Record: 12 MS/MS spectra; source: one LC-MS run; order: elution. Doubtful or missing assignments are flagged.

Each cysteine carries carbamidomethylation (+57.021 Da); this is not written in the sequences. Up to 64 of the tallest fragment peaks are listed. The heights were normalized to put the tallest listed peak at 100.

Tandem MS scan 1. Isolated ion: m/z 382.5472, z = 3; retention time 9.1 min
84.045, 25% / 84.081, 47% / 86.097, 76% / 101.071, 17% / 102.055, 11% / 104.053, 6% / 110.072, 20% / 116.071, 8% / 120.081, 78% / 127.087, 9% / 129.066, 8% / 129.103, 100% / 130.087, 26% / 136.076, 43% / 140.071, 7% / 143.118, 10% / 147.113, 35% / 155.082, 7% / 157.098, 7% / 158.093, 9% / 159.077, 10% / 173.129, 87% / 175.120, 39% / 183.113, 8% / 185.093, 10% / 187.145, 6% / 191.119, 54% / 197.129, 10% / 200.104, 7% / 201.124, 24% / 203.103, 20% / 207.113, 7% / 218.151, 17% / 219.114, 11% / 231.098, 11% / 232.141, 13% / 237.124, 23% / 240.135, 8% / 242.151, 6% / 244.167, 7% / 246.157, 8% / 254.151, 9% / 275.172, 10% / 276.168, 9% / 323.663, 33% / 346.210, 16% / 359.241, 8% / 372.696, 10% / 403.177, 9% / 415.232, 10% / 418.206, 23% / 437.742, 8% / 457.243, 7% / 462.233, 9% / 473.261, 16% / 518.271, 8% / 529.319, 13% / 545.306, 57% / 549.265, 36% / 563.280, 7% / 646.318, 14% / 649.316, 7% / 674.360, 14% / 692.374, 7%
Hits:
1. TVASLQKGEGR	95%
Modifications: none
Formula: C47H84N16O17
Annotated peaks: 175.120: y1; 232.141: y2; 418.206: y4; 674.360: y6; 437.742: y8²⁺; 473.261: y9²⁺; 201.124: b2; 158.093: y1-NH3; 183.113: b2-H2O; 254.151: b3-H2O; 173.129: a2; 244.167: a3; 84.045: Imm-E-H2O; 84.081: Imm-K-NH3; 86.097: Imm-L/I; 101.071: Imm-Q; 102.055: Imm-E

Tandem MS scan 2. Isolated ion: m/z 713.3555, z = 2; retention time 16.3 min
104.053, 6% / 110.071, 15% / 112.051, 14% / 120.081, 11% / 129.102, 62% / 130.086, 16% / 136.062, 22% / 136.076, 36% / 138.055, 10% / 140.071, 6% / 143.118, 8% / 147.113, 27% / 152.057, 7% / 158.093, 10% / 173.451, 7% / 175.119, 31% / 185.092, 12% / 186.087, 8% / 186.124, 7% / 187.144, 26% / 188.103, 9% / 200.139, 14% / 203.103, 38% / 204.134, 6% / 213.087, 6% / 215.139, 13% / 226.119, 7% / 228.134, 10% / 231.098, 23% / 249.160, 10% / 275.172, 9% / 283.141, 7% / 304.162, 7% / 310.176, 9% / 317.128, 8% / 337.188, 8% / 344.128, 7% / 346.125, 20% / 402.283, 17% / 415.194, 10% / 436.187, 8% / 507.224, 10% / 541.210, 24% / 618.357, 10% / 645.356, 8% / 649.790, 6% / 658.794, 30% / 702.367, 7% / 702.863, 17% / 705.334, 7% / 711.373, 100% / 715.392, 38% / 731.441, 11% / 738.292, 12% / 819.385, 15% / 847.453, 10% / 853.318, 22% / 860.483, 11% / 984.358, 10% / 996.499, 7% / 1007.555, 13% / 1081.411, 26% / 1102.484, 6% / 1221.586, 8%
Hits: unknown

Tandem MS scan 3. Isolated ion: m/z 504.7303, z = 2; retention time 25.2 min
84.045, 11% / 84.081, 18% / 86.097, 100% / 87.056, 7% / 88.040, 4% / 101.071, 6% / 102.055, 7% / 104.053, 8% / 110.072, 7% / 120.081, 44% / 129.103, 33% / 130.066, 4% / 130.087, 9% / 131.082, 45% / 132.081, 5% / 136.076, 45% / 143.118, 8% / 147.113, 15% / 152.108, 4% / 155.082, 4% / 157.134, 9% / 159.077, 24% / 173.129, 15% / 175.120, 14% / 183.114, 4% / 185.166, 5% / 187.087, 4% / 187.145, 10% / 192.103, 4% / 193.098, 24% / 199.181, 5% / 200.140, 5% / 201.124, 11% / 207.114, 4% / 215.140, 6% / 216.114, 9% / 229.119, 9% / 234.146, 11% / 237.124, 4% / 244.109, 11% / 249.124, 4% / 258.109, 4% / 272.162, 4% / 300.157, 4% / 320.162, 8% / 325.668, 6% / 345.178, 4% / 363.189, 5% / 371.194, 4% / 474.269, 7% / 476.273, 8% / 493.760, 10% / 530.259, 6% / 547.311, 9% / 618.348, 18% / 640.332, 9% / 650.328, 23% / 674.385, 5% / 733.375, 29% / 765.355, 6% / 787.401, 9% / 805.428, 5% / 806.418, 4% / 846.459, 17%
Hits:
1. GWDPSAYGR	30%
2. WGDSMREK	5%
3. anything else	65%
Annotated peaks (top candidate): 175.120: y1; 650.328: y6; 325.668: y6²⁺; 765.355: y7; 244.109: b2; 216.114: a2; 88.040: Imm-D; 136.076: Imm-Y

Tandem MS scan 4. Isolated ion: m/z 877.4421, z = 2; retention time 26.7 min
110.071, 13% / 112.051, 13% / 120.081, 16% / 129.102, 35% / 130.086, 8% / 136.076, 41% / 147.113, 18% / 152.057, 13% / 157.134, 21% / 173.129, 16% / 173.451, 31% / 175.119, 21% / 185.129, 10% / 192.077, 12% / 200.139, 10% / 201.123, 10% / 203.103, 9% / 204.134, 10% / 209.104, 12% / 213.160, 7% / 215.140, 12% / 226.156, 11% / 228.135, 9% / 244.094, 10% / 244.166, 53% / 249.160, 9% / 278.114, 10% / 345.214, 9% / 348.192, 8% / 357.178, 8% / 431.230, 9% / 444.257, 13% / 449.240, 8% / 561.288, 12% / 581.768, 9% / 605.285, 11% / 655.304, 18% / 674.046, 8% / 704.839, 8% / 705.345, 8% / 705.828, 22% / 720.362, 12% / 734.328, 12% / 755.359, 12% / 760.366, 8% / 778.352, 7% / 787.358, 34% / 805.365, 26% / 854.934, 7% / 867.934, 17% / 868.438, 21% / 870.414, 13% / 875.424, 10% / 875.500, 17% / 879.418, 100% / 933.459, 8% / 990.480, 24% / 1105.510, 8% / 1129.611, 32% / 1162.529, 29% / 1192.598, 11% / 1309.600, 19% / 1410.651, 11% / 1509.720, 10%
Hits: unassigned

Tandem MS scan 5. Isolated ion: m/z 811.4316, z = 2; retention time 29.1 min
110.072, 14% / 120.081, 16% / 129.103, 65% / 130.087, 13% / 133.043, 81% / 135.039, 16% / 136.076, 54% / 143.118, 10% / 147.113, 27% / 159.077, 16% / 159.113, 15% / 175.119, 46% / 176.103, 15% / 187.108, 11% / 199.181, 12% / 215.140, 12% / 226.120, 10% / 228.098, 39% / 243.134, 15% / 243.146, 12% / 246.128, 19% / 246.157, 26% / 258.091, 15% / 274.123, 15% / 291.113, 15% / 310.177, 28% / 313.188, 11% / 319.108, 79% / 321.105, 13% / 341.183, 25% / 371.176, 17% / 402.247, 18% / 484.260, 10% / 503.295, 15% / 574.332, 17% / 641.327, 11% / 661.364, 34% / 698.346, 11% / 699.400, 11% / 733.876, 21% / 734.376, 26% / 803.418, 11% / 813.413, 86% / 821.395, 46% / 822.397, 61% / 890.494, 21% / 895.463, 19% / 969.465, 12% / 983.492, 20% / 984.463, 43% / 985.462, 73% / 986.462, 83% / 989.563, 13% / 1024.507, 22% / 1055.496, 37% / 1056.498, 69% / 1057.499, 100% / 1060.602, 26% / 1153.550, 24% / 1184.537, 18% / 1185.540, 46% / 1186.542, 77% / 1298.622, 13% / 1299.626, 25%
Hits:
1. LLNKEEGTASAVFSR	90%
Modifications: none
Formula: C70H116N20O24
Annotated peaks: 175.119: y1; 895.463: y9; 1024.507: y10; 1153.550: y11; 641.327: y12²⁺; 698.346: y13²⁺; 199.181: a2; 120.081: Imm-F

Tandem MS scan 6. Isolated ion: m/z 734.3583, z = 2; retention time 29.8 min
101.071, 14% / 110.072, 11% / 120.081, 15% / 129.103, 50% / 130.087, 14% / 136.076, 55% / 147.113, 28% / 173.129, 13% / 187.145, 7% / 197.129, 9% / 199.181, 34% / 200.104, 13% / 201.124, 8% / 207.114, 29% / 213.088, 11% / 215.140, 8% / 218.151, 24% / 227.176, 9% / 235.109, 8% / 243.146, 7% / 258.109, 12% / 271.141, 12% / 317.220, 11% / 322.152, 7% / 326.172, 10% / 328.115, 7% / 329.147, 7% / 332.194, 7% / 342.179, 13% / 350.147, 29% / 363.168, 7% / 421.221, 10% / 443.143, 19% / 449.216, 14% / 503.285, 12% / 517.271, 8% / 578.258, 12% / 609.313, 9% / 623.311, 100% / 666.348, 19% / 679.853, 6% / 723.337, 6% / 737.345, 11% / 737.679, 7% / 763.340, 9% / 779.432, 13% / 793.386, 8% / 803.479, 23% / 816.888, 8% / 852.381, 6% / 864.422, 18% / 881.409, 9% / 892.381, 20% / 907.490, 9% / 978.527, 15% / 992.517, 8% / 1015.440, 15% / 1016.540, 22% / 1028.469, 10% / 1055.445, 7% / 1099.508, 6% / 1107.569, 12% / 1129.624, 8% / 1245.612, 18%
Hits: no reliable match

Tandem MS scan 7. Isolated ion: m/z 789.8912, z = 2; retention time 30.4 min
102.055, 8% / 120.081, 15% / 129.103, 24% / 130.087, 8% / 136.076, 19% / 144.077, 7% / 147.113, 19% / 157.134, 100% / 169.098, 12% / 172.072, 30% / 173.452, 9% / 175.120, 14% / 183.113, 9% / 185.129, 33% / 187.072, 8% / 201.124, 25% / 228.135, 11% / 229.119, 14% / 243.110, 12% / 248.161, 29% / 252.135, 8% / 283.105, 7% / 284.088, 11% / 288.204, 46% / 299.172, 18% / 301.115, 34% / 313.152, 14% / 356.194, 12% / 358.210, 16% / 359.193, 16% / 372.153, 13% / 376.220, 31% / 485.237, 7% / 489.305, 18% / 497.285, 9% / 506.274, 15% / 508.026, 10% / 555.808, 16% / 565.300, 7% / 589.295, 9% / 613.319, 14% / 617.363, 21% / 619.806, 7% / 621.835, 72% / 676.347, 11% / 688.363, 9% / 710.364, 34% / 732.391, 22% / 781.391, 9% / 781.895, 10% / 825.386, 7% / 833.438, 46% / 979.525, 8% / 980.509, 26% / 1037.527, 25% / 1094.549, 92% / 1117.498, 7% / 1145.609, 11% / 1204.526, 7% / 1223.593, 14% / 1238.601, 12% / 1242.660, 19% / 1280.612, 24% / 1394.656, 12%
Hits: unidentified

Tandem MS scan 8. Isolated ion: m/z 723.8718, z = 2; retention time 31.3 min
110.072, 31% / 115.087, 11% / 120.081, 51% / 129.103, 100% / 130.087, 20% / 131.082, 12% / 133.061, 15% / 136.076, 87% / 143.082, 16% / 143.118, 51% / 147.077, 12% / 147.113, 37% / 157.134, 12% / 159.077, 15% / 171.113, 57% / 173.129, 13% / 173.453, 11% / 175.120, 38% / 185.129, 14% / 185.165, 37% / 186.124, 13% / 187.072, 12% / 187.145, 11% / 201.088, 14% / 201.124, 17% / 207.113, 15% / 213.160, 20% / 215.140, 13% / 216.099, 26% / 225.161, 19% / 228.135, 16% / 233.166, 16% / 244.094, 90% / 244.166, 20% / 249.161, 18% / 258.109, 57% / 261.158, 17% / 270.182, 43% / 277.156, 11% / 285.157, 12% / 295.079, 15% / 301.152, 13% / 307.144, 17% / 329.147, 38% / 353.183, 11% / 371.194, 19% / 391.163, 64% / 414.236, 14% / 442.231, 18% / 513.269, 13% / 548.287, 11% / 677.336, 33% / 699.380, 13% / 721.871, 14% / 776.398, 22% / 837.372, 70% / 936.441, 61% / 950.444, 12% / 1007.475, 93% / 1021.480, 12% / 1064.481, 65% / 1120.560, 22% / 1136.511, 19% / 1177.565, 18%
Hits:
1. VAVIGGGNTAMDSVR	90%
Modifications: none
Formula: C59H103N19O21S
Annotated peaks: 175.120: y1; 950.444: y9; 1064.481: y11; 1177.565: y12; 171.113: b2; 270.182: b3; 143.118: a2; 228.135: internal IGG; 285.157: internal IGGG

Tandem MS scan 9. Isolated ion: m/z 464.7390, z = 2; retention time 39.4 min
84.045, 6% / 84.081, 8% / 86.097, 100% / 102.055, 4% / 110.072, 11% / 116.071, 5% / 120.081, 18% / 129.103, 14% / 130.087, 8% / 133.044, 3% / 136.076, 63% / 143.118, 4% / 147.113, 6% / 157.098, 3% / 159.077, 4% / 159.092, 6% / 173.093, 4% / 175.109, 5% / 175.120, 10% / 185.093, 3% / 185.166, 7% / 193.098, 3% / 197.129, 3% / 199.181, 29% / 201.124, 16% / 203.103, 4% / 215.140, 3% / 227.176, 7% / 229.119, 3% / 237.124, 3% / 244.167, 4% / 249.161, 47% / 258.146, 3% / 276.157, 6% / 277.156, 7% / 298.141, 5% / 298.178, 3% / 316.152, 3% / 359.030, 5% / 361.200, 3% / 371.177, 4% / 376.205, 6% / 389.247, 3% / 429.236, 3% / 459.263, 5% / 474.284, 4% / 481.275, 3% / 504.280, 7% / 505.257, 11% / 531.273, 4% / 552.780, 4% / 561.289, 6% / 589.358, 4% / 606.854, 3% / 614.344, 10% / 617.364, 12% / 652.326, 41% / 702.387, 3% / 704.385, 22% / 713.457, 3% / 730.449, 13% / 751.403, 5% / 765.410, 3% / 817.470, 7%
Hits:
1. YIFGICR	35%
2. anything else	65%
Annotated peaks: 175.120: y1; 505.257: y4; 652.326: y5; 765.410: y6; 277.156: b2; 249.161: a2; 86.097: Imm-L/I; 120.081: Imm-F; 133.044: Imm-C(cam); 136.076: Imm-Y

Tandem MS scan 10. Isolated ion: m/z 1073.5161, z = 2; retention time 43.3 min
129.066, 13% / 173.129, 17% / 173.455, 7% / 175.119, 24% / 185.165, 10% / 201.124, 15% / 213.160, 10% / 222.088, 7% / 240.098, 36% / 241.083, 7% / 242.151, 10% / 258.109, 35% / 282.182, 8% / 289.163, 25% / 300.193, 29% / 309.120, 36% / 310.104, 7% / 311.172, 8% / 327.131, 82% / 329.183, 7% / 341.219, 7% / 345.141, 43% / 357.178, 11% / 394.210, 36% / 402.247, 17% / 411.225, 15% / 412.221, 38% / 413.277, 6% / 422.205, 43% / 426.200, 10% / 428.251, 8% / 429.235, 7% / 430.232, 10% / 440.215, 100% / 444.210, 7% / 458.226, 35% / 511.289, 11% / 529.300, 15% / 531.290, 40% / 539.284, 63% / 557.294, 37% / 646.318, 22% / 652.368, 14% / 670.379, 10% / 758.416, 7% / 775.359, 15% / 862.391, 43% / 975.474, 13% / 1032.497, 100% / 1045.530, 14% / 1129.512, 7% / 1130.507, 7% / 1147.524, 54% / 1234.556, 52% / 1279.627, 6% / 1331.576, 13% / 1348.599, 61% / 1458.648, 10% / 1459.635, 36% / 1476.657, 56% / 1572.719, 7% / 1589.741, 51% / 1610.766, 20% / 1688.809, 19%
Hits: not identified

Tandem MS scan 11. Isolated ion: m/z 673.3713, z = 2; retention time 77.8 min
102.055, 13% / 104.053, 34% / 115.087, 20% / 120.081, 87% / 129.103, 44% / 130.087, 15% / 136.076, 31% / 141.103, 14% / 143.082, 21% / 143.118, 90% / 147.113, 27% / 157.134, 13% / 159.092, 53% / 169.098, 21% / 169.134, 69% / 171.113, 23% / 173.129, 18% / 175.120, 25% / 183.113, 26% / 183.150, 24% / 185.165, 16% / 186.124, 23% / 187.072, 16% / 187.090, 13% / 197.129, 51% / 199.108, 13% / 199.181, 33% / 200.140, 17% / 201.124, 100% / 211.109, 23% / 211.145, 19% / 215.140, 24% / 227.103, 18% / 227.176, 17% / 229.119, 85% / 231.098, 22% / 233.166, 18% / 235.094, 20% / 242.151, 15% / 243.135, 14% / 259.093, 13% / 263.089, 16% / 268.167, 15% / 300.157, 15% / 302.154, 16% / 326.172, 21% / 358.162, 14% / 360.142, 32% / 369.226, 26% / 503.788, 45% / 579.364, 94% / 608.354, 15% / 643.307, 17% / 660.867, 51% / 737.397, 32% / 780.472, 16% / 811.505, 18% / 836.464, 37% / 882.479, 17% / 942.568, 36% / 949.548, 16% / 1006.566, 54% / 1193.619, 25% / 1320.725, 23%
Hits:
1. VEPALVFEVTNK	85%
2. anything else	15%
Modifications: none
Formula: C62H100N14O19
Annotated peaks: 147.113: y1; 737.397: y6; 836.464: y7; 949.548: y8; 229.119: b2; 326.172: b3; 129.103: y1-H2O; 130.087: y1-NH3; 211.109: b2-H2O; 201.124: a2; 102.055: Imm-E; 120.081: Imm-F

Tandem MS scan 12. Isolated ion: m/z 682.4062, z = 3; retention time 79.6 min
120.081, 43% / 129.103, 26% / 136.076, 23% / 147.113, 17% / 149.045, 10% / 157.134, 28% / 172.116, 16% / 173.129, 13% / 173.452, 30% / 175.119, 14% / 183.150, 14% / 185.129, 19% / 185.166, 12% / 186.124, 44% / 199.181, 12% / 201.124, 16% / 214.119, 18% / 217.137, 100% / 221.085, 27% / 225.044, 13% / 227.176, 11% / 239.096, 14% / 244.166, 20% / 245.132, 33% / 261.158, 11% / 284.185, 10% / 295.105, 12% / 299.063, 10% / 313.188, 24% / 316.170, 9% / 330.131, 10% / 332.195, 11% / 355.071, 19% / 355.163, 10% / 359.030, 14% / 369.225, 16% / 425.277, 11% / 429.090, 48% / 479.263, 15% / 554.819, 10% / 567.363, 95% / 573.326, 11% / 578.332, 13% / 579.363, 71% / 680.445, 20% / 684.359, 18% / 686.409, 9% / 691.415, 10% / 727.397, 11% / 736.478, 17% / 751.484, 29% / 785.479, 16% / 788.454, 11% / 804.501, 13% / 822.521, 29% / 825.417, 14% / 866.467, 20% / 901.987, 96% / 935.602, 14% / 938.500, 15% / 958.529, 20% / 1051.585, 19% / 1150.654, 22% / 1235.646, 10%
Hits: unidentified
Several fragments fit a peptide of similar m/z: AIEEAGIPTIIIAALPPVVR, 3+, precursor 681.74. Ions: 175.119: y1; 185.129: b2; 567.363: y5; 680.445: y6; 684.359: b7; 751.484: y7; 822.521: y8; 935.602: y9

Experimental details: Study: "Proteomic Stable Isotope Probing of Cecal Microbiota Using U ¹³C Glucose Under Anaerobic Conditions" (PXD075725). The sample: organism: mouse cecal microbiota; treatment: 100% U-13C glucose labelling; medium: deoxygenated M9 medium with 0.3 g/L sodium thioglycolate; setting: anaerobic incubation. Digest: trypsin. The measurements used Orbitrap Fusion Lumos as the mass spectrometer and HCD for fragmentation.